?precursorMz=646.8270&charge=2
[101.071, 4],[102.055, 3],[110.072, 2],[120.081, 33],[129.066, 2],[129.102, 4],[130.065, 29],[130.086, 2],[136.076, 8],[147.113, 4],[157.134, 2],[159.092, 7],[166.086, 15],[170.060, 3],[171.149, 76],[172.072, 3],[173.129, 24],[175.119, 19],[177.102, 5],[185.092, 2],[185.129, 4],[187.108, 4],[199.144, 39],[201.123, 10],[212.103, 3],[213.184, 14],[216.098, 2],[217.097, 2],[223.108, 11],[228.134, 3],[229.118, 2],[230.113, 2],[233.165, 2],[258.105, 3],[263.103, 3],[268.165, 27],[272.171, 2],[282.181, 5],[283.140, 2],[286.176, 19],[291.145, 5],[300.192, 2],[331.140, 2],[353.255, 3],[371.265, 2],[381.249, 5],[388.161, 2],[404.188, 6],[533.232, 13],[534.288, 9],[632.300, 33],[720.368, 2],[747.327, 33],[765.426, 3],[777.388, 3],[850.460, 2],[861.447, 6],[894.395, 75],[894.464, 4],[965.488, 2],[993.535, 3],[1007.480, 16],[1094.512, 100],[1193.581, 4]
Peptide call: VVSIFDVENDR [near certain]
Theoretical neutral mass: 1291.6408 Da; Backbone bonds with an ion: 9 of 10; Measured neutral mass: 1291.639 Da
Interpreted peaks:
1094.512 → y9
171.149 → a2
894.395 → y7
199.144 → b2
120.081 → imm(F)
632.300 → y5
747.327 → y6
268.165 → b3-H2O
173.129 → internal SI-CO
286.176 → b3
175.119 → y1
1007.480 → y8
533.232 → y4
201.123 → internal SI
404.188 → y3
381.249 → b4-H2O
282.181 → internal VSI-H2O
1193.581 → y10
187.108 → internal VS
263.103 → internal FD
102.055 → imm(E)
229.118 → internal VE
300.192 → internal VSI

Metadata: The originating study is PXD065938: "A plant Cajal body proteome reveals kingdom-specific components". Sample from Nicotiana benthamiana. Recorded for this sample: material: leaf; extract: streptavidin-enriched biotinylated proteins; treatment: biotin labelling; method: Q Exactive HF, top7; pooled peak list. The proteins were cleaved with trypsin. Fragment m/z values are singly charged equivalents where a charge could be assigned, and as recorded otherwise.